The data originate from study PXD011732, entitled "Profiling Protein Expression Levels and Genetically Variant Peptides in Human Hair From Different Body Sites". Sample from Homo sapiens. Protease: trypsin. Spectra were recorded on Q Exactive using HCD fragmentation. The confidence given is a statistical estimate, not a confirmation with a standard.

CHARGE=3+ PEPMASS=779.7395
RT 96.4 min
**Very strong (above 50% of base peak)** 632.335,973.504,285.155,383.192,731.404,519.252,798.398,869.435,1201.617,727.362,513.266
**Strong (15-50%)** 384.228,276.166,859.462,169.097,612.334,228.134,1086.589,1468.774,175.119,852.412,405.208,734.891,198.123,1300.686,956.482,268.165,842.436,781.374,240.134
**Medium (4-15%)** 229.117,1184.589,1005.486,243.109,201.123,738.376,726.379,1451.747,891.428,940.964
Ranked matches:
  [Carbamidomethyl]-LNVEVDAAPAVDLNQVLNETR (70%)
Precursor neutral mass: 2336.197 Da
What each peak is:
m/z 175.119: y1
m/z 276.166: y2
m/z 405.208: y3
m/z 519.252: y4
m/z 632.335: y5
m/z 731.404: y6
m/z 859.462: y7
m/z 973.504: y8
m/z 1086.589: y9
m/z 1201.617: y10
m/z 1300.686: y11
m/z 1468.774: y13
m/z 734.891: y13(2+)
m/z 285.155: b2
m/z 384.228: b3
m/z 513.266: b4
m/z 612.334: b5
m/z 727.362: b6
m/z 798.398: b7
m/z 869.435: b8
m/z 842.436: y7-NH3
m/z 956.482: y8-NH3
m/z 1184.589: y10-NH3
m/z 1451.747: y13-NH3
m/z 726.379: y13-NH3(2+)
m/z 781.374: b7-NH3
m/z 852.412: b8-NH3
m/z 169.097: int AP
m/z 201.123: int VE-CO
m/z 228.134: int LN
m/z 229.117: int VE
m/z 240.134: int AAP
m/z 243.109: int NQ
m/z 268.165: int PAV
m/z 383.192: int PAVD